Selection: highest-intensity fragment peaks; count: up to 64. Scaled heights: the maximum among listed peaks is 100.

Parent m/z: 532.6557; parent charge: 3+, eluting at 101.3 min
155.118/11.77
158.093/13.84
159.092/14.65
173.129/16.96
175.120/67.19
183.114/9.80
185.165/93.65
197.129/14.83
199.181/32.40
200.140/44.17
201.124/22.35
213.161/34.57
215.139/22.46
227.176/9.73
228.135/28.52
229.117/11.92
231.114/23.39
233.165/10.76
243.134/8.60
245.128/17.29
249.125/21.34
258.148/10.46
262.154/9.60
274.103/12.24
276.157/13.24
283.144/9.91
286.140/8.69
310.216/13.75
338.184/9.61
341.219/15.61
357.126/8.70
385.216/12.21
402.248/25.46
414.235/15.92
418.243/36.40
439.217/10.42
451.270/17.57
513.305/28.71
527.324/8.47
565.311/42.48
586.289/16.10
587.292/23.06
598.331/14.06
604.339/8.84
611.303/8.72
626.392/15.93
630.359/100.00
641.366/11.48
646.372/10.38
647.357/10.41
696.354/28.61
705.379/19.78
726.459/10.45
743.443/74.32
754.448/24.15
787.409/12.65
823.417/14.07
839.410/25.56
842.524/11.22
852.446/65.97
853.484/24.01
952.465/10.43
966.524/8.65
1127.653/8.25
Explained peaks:
mz,ion
175.12,y1
402.25,y3
630.36,y5
743.44,y6
1127.65,y10
228.14,b2
341.22,b3
641.37,b6
754.45,b7
158.09,y1-17
200.14,a2
726.46,a7
286.14,DGL internal
414.24,IKDG internal
Putative peptide: NLIKDGLVLVEQVR [confident]
Molecular formula: C71H126N20O21 | Theoretical neutral mass: 1594.9406 Da | Matched intensity: 32% | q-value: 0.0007 | Protein: Staphylococcal nuclease domain-containing protein 1 (Tudor-SN, D9N4J4) | Residues: 832-845 | Observed mass: 1594.945 Da

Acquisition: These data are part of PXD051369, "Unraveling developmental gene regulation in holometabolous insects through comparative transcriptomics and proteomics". The sample was taken from Bombyx mori. Sample conditions: material: whole animal; time: pupa, day 3 post-pupation; stage: pupa. Digested with trypsin. Instrument: Orbitrap Exploris 480, HCD.